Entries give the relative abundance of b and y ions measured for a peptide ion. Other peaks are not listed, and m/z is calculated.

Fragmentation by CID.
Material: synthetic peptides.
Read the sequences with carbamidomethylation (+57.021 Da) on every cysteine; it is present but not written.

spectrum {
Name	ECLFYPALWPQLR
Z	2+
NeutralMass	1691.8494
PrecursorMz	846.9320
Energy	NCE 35
pic 288.203 intensité 1 [y2]
pic 290.081 intensité 1 [b2]
pic 403.165 intensité 4 [b3]
pic 416.262 intensité 1 [y3]
pic 442.261 intensité 1 [y7++]
pic 490.787 intensité 1 [y8++]
pic 513.314 intensité 47 [y4]
pic 550.233 intensité 5 [b4]
pic 572.319 intensité 3 [y9++]
pic 645.853 intensité 1 [y10++]
pic 699.394 intensité 32 [y5]
pic 702.395 intensité 1 [y11++]
pic 713.296 intensité 27 [b5]
pic 782.411 intensité 1 [y12++]
pic 810.349 intensité 1 [b6]
pic 812.478 intensité 5 [y6]
pic 881.386 intensité 2 [b7]
pic 883.515 intensité 3 [y7]
pic 980.568 intensité 100 [y8]
pic 994.470 intensité 15 [b8]
pic 1143.631 intensité 24 [y9]
pic 1180.550 intensité 25 [b9]
pic 1277.602 intensité 1 [b10]
pic 1290.699 intensité 8 [y10]
pic 1403.783 intensité 3 [y11]
pic 1405.661 intensité 1 [b11]
pic 1518.745 intensité 1 [b12]
}

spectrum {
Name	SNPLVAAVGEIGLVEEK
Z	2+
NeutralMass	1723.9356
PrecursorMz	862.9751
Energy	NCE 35
pic 276.155 intensité 3 [y2]
pic 405.198 intensité 16 [y3]
pic 412.219 intensité 3 [b4]
pic 458.753 intensité 1 [y8++]
pic 487.264 intensité 1 [y9++]
pic 504.266 intensité 14 [y4]
pic 511.287 intensité 9 [b5]
pic 572.316 intensité 1 [y11++]
pic 582.325 intensité 6 [b6]
pic 617.350 intensité 20 [y5]
pic 653.362 intensité 14 [b7]
pic 657.369 intensité 1 [y13++]
pic 674.372 intensité 44 [y6]
pic 713.911 intensité 2 [y14++]
pic 752.430 intensité 45 [b8]
pic 762.438 intensité 30 [y15++]
pic 787.456 intensité 19 [y7]
pic 809.452 intensité 17 [b9]
pic 819.459 intensité 2 [y16++]
pic 916.499 intensité 22 [y8]
pic 938.494 intensité 14 [b10]
pic 973.520 intensité 100 [y9]
pic 1051.578 intensité 30 [b11]
pic 1072.589 intensité 26 [y10]
pic 1108.600 intensité 16 [b12]
pic 1143.626 intensité 24 [y11]
pic 1214.663 intensité 34 [y12]
pic 1221.684 intensité 14 [b13]
pic 1313.731 intensité 6 [y13]
pic 1320.752 intensité 36 [b14]
pic 1426.815 intensité 1 [y14]
pic 1449.795 intensité 7 [b15]
pic 1523.868 intensité 1 [y15]
pic 1578.837 intensité 5 [b16]
}

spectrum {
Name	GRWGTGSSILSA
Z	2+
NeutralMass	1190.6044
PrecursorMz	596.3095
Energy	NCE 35
pic 177.087 intensité 9 [y2]
pic 214.130 intensité 3 [b2]
pic 290.171 intensité 17 [y3]
pic 308.154 intensité 2 [b6++]
pic 400.209 intensité 1 [b3]
pic 451.728 intensité 4 [b9++]
pic 490.287 intensité 12 [y5]
pic 508.270 intensité 33 [b10++]
pic 551.786 intensité 100 [b11++]
pic 558.278 intensité 2 [b5]
pic 577.319 intensité 5 [y6]
pic 615.300 intensité 8 [b6]
pic 702.332 intensité 5 [b7]
pic 735.388 intensité 1 [y8]
pic 789.364 intensité 3 [b8]
pic 792.410 intensité 1 [y9]
pic 902.448 intensité 35 [b9]
pic 978.489 intensité 6 [y10]
pic 1015.532 intensité 36 [b10]
}

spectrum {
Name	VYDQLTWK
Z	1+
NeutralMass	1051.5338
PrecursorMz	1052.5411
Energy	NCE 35
pic 333.192 intensité 9 [y2]
pic 378.166 intensité 6 [b3]
pic 434.240 intensité 32 [y3]
pic 506.225 intensité 20 [b4]
pic 547.324 intensité 23 [y4]
pic 619.309 intensité 16 [b5]
pic 675.382 intensité 100 [y5]
pic 720.356 intensité 40 [b6]
pic 790.409 intensité 44 [y6]
pic 906.436 intensité 61 [b7]
pic 953.473 intensité 10 [y7]
}

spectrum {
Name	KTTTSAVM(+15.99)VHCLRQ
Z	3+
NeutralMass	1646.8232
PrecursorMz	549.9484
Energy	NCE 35
pic 166.102 intensité 1 [b3++]
pic 230.150 intensité 1 [b2]
pic 260.142 intensité 1 [b5++]
pic 288.650 intensité 1 [y4++]
pic 303.178 intensité 3 [y2]
pic 331.198 intensité 1 [b3]
pic 345.195 intensité 1 [b7++]
pic 357.179 intensité 6 [y5++]
pic 406.713 intensité 3 [y6++]
pic 416.262 intensité 4 [y3]
pic 418.713 intensité 1 [b8++]
pic 432.245 intensité 1 [b4]
pic 468.247 intensité 2 [b9++]
pic 480.231 intensité 5 [y7++]
pic 519.277 intensité 2 [b5]
pic 536.776 intensité 3 [b10++]
pic 565.284 intensité 4 [y9++]
pic 576.292 intensité 17 [y4]
pic 590.314 intensité 2 [b6]
pic 608.800 intensité 13 [y10++]
pic 616.792 intensité 1 [b11++]
pic 659.324 intensité 15 [y11++]
pic 673.334 intensité 11 [b12++]
pic 689.383 intensité 4 [b7]
pic 709.848 intensité 55 [y12++]
pic 713.351 intensité 14 [y5]
pic 751.384 intensité 27 [b13++]
pic 760.371 intensité 100 [y13++]
pic 812.420 intensité 6 [y6]
pic 836.418 intensité 2 [b8]
pic 935.487 intensité 2 [b9]
pic 959.455 intensité 4 [y7]
pic 1058.523 intensité 1 [y8]
pic 1072.546 intensité 1 [b10]
pic 1129.561 intensité 1 [y9]
pic 1216.593 intensité 1 [y10]
pic 1232.576 intensité 1 [b11]
pic 1317.640 intensité 1 [y11]
pic 1345.660 intensité 1 [b12]
pic 1418.688 intensité 1 [y12]
}

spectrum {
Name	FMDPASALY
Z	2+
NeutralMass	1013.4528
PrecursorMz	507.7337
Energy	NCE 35
pic 182.081 intensité 19 [y1]
pic 279.116 intensité 100 [b2]
pic 295.165 intensité 14 [y2]
pic 366.202 intensité 3 [y3]
pic 394.143 intensité 16 [b3]
pic 453.234 intensité 7 [y4]
pic 491.196 intensité 3 [b4]
pic 524.271 intensité 1 [y5]
pic 562.233 intensité 6 [b5]
pic 621.324 intensité 2 [y6]
pic 649.265 intensité 4 [b6]
pic 720.302 intensité 13 [b7]
pic 736.351 intensité 1 [y7]
pic 833.386 intensité 31 [b8]
pic 867.392 intensité 1 [y8]
}